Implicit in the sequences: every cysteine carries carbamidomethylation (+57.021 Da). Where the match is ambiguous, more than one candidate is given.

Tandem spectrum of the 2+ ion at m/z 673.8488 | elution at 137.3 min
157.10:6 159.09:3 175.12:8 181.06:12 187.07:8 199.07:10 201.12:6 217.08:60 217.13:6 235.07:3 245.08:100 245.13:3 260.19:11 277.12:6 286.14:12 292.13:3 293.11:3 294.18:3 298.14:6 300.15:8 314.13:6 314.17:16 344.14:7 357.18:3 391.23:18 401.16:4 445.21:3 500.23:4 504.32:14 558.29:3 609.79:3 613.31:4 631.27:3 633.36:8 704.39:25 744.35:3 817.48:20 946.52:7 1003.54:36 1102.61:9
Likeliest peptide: DEVGEIAEIMLK
Confidence: 99%
Mods: none
Molecular formula: C58H99N13O21S
Error: +2.3 ppm
Bonds covered: 9 of 11
Observed mass: 1345.683 Da
Order taken from the database: D1-E2, L11-K12
Peak identities: 260.19 -> y(2), 391.23 -> y(3), 504.32 -> y(4), 633.36 -> y(5), 704.39 -> y(6), 817.48 -> y(7), 946.52 -> y(8), 1003.54 -> y(9), 1102.61 -> y(10), 245.08 -> b(2), 344.14 -> b(3), 401.16 -> b(4), 217.08 -> a(2), 157.10 -> VG internal, 187.07 -> GE internal, 217.13 -> IM-28 internal, 245.13 -> IM internal, 286.14 -> EVG internal, 300.15 -> GEI internal, 314.17 -> EIA internal, 445.21 -> AEIM internal

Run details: Proteins were cut into peptides with trypsin. The mass spectrometer was Q Exactive.